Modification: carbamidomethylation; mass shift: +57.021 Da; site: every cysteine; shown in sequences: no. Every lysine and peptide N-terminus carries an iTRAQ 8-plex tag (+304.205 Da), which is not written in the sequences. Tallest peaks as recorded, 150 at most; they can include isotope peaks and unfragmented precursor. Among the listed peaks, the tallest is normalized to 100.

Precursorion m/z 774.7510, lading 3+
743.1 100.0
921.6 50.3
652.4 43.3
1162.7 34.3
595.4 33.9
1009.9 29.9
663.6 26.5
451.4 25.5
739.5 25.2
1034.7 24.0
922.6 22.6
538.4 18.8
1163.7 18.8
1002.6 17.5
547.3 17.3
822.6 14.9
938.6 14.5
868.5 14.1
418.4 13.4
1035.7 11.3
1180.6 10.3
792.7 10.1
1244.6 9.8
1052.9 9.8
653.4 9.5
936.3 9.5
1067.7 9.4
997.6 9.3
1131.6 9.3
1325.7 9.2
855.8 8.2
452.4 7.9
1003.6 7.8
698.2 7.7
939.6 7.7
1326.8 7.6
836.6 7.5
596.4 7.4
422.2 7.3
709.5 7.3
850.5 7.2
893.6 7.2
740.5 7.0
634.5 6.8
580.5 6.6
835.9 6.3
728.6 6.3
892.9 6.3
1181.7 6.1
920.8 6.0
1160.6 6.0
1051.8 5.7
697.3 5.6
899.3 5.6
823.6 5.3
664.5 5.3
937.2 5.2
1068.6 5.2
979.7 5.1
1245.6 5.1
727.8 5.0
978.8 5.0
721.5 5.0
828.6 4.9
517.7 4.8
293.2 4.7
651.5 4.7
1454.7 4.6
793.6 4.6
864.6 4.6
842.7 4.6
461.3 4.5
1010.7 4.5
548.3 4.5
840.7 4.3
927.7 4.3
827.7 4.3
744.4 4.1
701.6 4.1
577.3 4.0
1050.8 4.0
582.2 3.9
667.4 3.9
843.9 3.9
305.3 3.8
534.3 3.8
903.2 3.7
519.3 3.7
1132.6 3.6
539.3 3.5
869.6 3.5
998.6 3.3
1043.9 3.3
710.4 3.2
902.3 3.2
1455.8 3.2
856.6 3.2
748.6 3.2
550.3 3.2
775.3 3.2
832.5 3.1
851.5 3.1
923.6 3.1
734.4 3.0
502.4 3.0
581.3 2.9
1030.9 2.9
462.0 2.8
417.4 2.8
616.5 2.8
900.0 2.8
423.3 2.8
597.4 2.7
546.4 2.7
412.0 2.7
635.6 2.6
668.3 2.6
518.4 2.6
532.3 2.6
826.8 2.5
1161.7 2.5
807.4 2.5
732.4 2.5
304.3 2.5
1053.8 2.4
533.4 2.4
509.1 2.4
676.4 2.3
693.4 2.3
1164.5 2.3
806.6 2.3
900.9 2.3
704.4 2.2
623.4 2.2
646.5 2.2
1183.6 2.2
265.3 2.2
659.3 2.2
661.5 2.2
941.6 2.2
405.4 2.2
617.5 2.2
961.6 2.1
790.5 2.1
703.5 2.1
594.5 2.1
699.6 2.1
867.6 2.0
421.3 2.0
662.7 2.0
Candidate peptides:
1. FQELVLQYEESGGSK (99%)
PTMs: only the fixed ones
Mass error: -2.3 ppm
Share of listed intensity explained: 43%
Bond coverage: 12 of 14
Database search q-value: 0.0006
Order taken from the database: F1-E3
Peak assignments: 451.4 y1, 538.4 y2, 595.4 y3, 652.4 y4, 739.5 y5, 868.5 y6, 997.6 y7, 1160.6 y8, 709.5 b3, 822.6 b4, 921.6 b5, 1034.7 b6, 1162.7 b7, 1325.7 b8, 663.6 b8^2+, 792.7 b10^2+, 721.5 y5-H2O, 850.5 y6-H2O, 855.8 b12-H2O^2+, 936.3 y14^2+ or b14^2+, 539.3 y2 isotope, 596.4 y3 isotope, 653.4 y4 isotope, 710.4 b3 isotope, 740.5 y5 isotope, 823.6 b4 isotope, 869.6 y6 isotope, 922.6 b5 isotope, 998.6 y7 isotope, 1035.7 b6 isotope, 1161.7 y8 isotope, 1163.7 b7 isotope, 1326.8 b8 isotope

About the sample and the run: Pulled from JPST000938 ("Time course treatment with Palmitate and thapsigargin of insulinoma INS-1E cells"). Taxonomy: Rattus rattus. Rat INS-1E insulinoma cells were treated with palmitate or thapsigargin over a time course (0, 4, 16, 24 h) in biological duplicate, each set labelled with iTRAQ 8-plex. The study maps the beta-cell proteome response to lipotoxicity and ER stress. Sample conditions: material: INS-1E insulinoma cells; strain: INS-1E. Cleaved with trypsin. Fragmentation: CID; instrument: LTQ Orbitrap Velos. MS2 resolution: low (0.5 m/z tolerance).